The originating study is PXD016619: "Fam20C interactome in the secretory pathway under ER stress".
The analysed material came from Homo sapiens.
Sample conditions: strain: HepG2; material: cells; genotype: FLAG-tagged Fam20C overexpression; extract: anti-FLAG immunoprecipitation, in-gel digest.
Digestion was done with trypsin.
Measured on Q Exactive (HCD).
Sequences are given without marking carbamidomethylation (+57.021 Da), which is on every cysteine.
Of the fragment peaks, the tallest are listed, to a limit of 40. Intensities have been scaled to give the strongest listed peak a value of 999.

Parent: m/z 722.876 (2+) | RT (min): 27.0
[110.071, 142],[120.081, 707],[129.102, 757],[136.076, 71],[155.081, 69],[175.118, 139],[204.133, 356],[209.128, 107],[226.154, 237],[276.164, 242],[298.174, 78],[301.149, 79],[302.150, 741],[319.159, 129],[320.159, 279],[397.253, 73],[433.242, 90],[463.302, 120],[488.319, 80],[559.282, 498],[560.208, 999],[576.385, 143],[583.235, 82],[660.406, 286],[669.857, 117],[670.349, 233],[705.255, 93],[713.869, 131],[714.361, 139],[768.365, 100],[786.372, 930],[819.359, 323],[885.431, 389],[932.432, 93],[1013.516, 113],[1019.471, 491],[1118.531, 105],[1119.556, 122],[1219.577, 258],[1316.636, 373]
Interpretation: KPTVSIMEPGETR
Probability: 0.99
Calculated mass: 1443.7392 Da | Bond coverage: 9 of 12 | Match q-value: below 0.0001 | Protein: Tripartite motif-containing protein 29 (TRIM29, Q14134) | Protein positions: 137-149 | Organism: Homo sapiens | Measured neutral mass: 1443.737 Da
Explained peaks: 559.282 is y5, 1019.471 is y9, 1316.636 is y12, 819.359 is y7, 1219.577 is y11, 276.164 is y2, 226.154 is b2, 714.361 is prec-NH3++, 175.118 is y1, 713.869 is prec-H2O++, 209.128 is b2-NH3, 1118.531 is y10, 932.432 is y8, 298.174 is internal PTV